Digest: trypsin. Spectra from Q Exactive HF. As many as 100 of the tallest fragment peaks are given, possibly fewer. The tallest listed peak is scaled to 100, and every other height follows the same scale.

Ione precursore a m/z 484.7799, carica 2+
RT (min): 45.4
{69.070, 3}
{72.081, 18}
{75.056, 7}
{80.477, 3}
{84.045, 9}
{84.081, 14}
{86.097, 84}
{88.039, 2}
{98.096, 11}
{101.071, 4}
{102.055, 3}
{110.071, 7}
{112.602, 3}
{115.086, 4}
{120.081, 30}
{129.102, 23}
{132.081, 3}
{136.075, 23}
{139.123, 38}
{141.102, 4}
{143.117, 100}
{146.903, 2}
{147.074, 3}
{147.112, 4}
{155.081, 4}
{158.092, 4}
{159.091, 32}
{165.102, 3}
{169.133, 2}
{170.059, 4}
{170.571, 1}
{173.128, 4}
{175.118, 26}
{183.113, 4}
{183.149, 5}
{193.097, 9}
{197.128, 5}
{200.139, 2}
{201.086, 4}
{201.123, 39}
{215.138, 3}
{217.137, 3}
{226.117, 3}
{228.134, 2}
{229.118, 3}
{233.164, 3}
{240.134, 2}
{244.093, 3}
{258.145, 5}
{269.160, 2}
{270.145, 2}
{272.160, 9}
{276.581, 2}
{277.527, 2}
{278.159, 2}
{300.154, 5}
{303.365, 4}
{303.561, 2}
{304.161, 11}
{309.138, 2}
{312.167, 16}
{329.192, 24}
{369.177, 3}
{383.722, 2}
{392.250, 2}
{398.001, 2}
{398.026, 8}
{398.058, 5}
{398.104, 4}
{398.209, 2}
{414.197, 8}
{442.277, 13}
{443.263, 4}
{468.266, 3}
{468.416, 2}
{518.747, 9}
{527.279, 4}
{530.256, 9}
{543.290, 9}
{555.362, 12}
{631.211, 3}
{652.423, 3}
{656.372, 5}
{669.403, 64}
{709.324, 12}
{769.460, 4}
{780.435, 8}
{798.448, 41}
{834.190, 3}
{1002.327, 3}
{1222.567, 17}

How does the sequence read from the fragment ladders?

At charge 2+, a precursor m/z of 484.7799 gives a neutral mass of 967.545 Da.

Series: y; read from: C-terminus; start: water plus a proton (19.018):
y1 175.118: +156.100 = R
y3 329.192: +154.074 = a gap that could be G + P
y4 442.277: +113.085 = L/I
y5 555.362: +113.085 = L/I
y6 669.403: +114.041 = N
y7 798.448: +129.045 = E
What is left from the last y ion to MH+: 170.10 = L/I with the terminal +57.02

Beginning at a proton (1.007), read the b ions from the N-terminus:
b2 300.154: +299.147 = a gap that could be L/I + W
b3 414.197: +114.043 = N
b4 527.279: +113.082 = L/I

Putting the steps together: (cam)-LENLL[154.074 Da]R. This is not a full sequence. L = Leu or Ile.

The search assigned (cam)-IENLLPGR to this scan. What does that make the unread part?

PG accounts for the 154.074 gap (calc. 154.074).
Calculated mass 967.545 Da; observed 967.545 Da.

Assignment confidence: 90%
Assigned peaks: 143.117 = a1; 86.097 = Imm-L/I; 669.403 = y6; 798.448 = y7; 175.118 = y1; 329.192 = y3; 312.167 = y3-NH3; 442.277 = y4; 555.362 = y5; 272.160 = a2; 84.045 = Imm-E-H2O; 414.197 = b3; 780.435 = y7-H2O; 300.154 = b2; 158.092 = y1-NH3; 155.081 = int PG; 527.279 = b4; 102.055 = Imm-E; 244.093 = int EN; 228.134 = int NL; 200.139 = int NL-CO